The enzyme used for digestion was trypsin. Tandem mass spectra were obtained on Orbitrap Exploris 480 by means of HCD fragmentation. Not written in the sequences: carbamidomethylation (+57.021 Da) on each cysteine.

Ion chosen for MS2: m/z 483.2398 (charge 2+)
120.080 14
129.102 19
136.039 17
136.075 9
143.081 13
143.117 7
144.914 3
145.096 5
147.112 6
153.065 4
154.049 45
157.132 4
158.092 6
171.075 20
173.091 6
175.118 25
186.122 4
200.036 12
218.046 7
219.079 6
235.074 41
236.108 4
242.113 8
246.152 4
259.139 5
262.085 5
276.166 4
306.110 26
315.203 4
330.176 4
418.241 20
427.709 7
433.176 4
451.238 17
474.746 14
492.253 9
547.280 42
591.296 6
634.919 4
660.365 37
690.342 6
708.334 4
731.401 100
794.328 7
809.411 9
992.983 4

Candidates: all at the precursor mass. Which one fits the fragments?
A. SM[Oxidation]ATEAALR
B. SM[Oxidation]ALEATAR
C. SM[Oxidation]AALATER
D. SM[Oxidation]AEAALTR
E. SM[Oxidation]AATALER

Candidate B, SM[Oxidation]ALEATAR.

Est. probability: 99%
Fragment assignments: 175.12 is y1, 246.15 is y2, 418.24 is y4, 547.28 is y5, 660.37 is y6, 731.40 is y7, 235.07 is b2, 306.11 is b3, 158.09 is y1-NH3, 330.18 is y3-NH3, 171.08 is b2-CH4SO, 242.11 is b3-CH4SO, 451.24 is p-CH4SO²⁺, 145.10 is AT-CO internal, 173.09 is AT internal, 219.08 is M[Oxidation]A internal